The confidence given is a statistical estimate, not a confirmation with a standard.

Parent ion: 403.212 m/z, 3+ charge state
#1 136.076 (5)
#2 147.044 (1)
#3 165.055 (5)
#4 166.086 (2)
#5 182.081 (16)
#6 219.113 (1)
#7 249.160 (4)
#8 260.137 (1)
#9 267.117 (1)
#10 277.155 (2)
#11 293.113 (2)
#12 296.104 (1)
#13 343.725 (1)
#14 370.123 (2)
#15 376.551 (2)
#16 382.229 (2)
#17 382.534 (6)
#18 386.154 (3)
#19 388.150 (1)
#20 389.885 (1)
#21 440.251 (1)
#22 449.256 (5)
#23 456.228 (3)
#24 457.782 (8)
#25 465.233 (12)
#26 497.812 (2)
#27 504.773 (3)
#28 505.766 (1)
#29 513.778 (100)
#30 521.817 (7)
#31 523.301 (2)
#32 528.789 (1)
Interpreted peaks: 182.081 is y_1 +Y; 449.256 is b_7++; 513.778 is b_8++ +E; 293.113 is y_2-H2O; 440.251 is b_7-H2O++; 504.773 is b_8-H2O++; 136.076 is imm Y
Assignment: KRHNFLTEY, probability 0.90
Modifications: none | Monoisotopic mass: 1206.6146 Da | Share of listed intensity explained: 65% | Source protein: Zinc finger protein 14 homolog (ZFP14, Q9HCL3) | Observed mass: 1206.614 Da | Residues whose order the peaks leave open: K1-T7

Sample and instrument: Organism of origin: Homo sapiens. Sample details: material: CD34-enriched hematopoietic progenitor cells from mobilized blood; clinical group: benign (no hematological malignancy); extract: HLA class I peptides (W6/32 immunoaffinity); method: nano-LC-MS/MS, Orbitrap Fusion Lumos, CID, positive. Keep in mind that nobody digested this sample with a protease before measuring it. The spectra were recorded with CID fragmentation.